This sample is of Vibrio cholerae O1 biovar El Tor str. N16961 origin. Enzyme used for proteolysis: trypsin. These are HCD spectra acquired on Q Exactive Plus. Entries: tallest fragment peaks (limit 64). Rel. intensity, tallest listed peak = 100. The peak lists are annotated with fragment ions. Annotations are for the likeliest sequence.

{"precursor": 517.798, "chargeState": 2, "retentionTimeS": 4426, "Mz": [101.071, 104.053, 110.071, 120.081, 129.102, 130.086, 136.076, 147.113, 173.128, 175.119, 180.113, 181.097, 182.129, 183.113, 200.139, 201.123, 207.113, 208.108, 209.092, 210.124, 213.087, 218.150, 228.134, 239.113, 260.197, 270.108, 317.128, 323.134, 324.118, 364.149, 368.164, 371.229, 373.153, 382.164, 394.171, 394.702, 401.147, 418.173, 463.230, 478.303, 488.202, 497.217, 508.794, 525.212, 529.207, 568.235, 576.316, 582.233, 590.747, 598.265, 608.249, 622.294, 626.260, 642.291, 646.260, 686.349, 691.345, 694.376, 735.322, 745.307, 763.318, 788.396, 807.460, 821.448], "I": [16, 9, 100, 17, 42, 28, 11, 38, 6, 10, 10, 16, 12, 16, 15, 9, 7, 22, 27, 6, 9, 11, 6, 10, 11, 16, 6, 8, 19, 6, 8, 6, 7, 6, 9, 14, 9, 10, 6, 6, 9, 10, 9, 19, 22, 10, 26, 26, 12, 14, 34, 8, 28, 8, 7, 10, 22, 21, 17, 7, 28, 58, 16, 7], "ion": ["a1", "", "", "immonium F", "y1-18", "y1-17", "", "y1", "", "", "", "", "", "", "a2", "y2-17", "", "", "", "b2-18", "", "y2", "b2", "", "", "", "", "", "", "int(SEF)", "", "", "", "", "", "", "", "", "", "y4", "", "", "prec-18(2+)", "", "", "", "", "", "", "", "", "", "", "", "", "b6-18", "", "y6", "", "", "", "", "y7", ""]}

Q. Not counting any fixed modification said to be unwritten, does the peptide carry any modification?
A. Negative.

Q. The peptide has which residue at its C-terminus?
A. Lysine (K).

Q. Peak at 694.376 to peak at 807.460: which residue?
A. The observed gap, 113.084, agrees with the residue mass of leucine or isoleucine (L/I), 113.084.

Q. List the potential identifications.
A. QVLSEFIAK (prob. 99%)

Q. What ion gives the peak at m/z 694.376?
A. Ion y6 is the peak at m/z 694.376: the last 6 residues (SEFIAK), charge 1+.

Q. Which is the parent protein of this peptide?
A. VWFA domain-containing protein (VC_A0172, Q9KMZ4), residues 116 to 124.

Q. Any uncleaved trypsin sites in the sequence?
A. There are none.